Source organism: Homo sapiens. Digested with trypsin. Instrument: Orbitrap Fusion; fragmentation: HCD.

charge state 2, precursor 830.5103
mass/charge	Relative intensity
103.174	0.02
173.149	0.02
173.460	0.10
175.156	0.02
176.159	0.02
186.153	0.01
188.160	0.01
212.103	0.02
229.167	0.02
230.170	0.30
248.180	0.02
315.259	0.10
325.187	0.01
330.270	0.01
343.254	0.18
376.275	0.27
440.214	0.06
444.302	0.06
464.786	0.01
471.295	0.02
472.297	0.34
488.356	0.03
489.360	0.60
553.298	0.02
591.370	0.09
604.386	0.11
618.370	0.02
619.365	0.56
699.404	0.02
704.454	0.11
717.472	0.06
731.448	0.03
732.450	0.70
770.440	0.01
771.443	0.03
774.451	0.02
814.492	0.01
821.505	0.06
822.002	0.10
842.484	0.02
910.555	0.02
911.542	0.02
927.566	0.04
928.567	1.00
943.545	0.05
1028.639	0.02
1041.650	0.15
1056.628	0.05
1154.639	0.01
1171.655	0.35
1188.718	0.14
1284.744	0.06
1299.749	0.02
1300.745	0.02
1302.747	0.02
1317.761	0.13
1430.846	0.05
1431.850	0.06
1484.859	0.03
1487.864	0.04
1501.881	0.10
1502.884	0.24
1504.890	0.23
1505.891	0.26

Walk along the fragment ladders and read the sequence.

Precursor (2+) at m/z 830.5103: neutral mass 1659.006 Da.

y series, reading in from the C-terminus, initial value water plus a proton (19.018):
y1 376.275: +357.257 = K(+229.16)
y2 489.360: +113.085 = L/I
y3 604.386: +115.026 = D
y4 717.472: +113.086 = L/I
y6 928.567: +211.095 = maybe N + P; order not shown
y7 1041.650: +113.083 = L/I
y8 1188.718: +147.068 = F
y9 1317.761: +129.043 = E
MH+ exceeds the last y ion by 342.25, corresponding to L/I with the terminal +229.16

In the b series, reading runs from the N-terminus and begins at a proton (1.007):
b1 343.254: +342.247 = L/I with the terminal +229.16
b2 472.297: +129.043 = E
b3 619.365: +147.068 = F
b4 732.450: +113.085 = L/I
b6 943.545: +211.095 = maybe N + P; order not shown
b7 1056.628: +113.083 = L/I
b8 1171.655: +115.027 = D
b9 1284.744: +113.089 = L/I
Gap from the last b ion to MH+ - H2O: 357.26 = K(+229.16)

That gives [+229.1629]-LEFL[211.095]LDLK[+229.1629]; these steps do not settle the rest. Leu and Ile weigh the same, so both are written L.

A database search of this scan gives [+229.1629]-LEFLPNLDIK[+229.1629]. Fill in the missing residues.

211.095: PN, 211.096 by calculation
Its calculated mass is 1659.001 Da, and the precursor gives 1659.006.

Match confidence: 99%
Assignments:
- 928.567: y6
- 732.450: b4
- 489.360: y2
- 619.365: b3
- 1171.655: b8
- 472.297: b2
- 230.170: tag ion
- 376.275: y1
- 343.254: b1
- 1041.650: y7
- 1188.718: y8
- 1317.761: y9
- 704.454: a4
- 604.386: y3
- 822.002: precursor-18^2 isotope
- 315.259: a1
- 591.370: a3
- 444.302: a2
- 440.214: PNLD internal
- 717.472: y4
- 1284.744: b9
- 821.505: precursor-18^2
- 1056.628: b7
- 943.545: b6
- 1300.745: y9-17
- 212.103: PN internal
- 1028.639: a7
- 553.298: PNLDI internal
- 910.555: y6-18
- 911.542: y6-17
- 1299.749: y9-18
- 325.187: LPN internal
- 814.492: y5-17
- 1154.639: b8-17
- 464.786: y6^2